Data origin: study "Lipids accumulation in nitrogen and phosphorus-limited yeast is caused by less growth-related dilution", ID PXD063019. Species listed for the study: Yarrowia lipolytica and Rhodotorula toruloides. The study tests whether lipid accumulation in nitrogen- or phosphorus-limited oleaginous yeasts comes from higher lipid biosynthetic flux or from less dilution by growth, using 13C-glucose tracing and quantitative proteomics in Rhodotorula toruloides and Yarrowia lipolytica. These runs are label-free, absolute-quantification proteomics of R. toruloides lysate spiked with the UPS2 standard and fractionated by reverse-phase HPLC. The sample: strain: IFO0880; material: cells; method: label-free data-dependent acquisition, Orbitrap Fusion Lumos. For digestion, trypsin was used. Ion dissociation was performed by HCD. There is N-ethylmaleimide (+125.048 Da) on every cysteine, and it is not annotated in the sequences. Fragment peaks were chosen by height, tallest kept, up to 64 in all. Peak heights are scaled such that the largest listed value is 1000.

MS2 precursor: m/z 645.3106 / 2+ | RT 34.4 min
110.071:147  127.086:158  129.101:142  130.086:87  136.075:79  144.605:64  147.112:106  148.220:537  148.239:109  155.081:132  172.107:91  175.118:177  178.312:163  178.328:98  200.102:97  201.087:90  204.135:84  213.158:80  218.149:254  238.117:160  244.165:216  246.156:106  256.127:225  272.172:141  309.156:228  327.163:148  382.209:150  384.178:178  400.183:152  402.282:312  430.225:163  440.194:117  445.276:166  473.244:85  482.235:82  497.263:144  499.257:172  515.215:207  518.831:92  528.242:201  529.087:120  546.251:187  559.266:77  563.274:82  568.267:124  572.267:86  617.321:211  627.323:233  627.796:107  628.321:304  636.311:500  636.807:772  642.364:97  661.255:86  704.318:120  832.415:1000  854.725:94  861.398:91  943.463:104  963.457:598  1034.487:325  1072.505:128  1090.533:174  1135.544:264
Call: GPTAMGEEDVRK [99%]
Formula: C52H88N16O20S
Theoretical neutral mass: 1288.6082 Da
Precursor error: -1.2 ppm
Explained intensity: 47%
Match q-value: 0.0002
Cleavage: one end was not made by the enzyme
Order not shown by the fragments: G1-P2, G6-D9, V10-R11
Peak identities:
| m/z | ion |
|---|---|
| 127.086 | a2 |
| 129.101 | y1-H2O |
| 130.086 | y1-NH3 |
| 147.112 | y1 |
| 155.081 | b2 |
| 238.117 | b3-H2O |
| 256.127 | b3 |
| 309.156 | b4-H2O |
| 327.163 | b4 |
| 402.282 | y3 |
| 440.194 | b5-H2O |
| 482.235 | y8^2 |
| 559.266 | y10-H2O^2 |
| 568.267 | y10^2 |
| 572.267 | b11^2 |
| 636.311 | precursor-H2O^2 |
| 636.807 | precursor-NH3^2 |
| 832.415 | y7 |
| 963.457 | y8 |
| 1034.487 | y9 |
| 1135.544 | y10 |